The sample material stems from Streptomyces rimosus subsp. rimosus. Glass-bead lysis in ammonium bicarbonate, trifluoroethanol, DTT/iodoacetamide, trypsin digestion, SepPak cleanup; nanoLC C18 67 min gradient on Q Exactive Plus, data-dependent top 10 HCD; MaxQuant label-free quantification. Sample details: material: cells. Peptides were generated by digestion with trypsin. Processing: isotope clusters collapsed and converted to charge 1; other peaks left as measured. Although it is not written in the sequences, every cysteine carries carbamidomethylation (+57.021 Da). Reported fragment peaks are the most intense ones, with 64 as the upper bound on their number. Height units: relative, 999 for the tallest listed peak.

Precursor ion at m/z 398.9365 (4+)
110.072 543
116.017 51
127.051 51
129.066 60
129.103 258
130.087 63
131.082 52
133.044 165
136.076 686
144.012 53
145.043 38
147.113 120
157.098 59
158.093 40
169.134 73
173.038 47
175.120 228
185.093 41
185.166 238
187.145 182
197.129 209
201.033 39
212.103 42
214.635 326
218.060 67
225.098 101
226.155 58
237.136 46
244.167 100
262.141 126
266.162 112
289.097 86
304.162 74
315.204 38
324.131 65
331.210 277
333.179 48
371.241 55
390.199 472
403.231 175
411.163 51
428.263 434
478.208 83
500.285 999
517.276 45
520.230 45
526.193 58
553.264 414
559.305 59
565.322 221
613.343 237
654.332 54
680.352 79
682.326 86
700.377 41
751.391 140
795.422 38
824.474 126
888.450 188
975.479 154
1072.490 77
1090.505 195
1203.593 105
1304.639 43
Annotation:
- y1 +R, 175.12
- y3 +GV, 331.21
- y4 +P, 428.26
- y4(2+), 214.64
- y5 +H, 565.32
- y6 +D, 680.35
- y7 +A, 751.39
- y8 +H, 888.45
- y9 +S, 975.48
- y10 +D, 1090.51
- y11 +L, 1203.59
- y12 +T, 1304.64
- b2 +CG, 218.06
- b3 +A, 289.10
- y1-NH3, 158.09
- y10-H2O, 1072.49
- a1, 133.04
- int(HAD), 324.13
- int(DSHA), 411.16
- imm. H, 110.07
Best match: CGATLDSHADHPGVR, probability 99%
Modified residues: only the fixed ones
Monoisotopic mass: 1591.7161 Da
Precursor mass error: +0.5 ppm
Share of listed intensity explained: 37%
Cleavages seen: 12 of 14
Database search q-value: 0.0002
Protein: Peptidase M16 inactive domain protein (SRIMR7_10005, A0ABY3YWU7)